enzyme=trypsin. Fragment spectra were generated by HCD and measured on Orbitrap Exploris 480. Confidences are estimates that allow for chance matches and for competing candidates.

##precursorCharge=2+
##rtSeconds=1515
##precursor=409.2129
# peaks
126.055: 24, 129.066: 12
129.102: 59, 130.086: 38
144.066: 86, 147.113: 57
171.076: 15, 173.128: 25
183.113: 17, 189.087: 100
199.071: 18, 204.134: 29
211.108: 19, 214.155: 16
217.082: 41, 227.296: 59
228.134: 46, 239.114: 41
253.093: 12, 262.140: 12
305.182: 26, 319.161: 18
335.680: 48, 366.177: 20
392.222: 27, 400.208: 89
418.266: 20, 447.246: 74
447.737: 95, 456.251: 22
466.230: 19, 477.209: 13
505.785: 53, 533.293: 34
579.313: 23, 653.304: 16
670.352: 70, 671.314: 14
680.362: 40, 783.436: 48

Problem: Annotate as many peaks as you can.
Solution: 147.113 is y1 +K; 262.140 is y2 +D; 319.161 is y3 +G; 466.230 is y4 +F; 579.313 is y5 +L; 680.362 is y6 +T; 239.114 is b2 +HT; 671.314 is b6; 129.102 is y1-H2O; 130.086 is y1-NH3; 653.304 is b6-H2O; 400.208 is p-H2O++

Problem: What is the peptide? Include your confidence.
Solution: HTLFGDK (confidence 0.99)